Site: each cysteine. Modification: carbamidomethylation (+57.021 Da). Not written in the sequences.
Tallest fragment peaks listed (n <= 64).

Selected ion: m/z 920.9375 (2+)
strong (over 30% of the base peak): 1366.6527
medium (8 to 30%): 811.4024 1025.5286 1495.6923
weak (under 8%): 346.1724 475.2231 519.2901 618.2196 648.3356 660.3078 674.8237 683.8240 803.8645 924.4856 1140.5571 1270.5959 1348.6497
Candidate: VVM[Oxidation]EPEDTLYEGSISR
Confidence: confident
Chemical formula: C78H125N19O30S
Share of listed intensity explained: 91%
Bonds covered: 8 of 15
Protein match: Uncharacterized protein At2g34460, chloroplastic (At2g34460, Q8H124)
Position in protein: 221-236
Organism: Arabidopsis thaliana
Observed mass: 1839.860 Da
Labelled peaks:
- b4, 475.2231
- y5, 519.2901
- y6, 648.3356
- y12-H2O++, 674.8237
- y12++, 683.8240
- y7, 811.4024
- y8, 924.4856
- y9, 1025.5286
- y10, 1140.5571
- y12-H2O, 1348.6497
- y12, 1366.6527
- y13, 1495.6923

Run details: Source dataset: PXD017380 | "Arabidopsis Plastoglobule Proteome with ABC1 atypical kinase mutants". Sample species: Arabidopsis thaliana. Sample conditions: strain: Col-0; time: 2.5 weeks growth; medium: soil, 16 hour photoperiod. Protease for the digest: trypsin. Recorded on Q Exactive.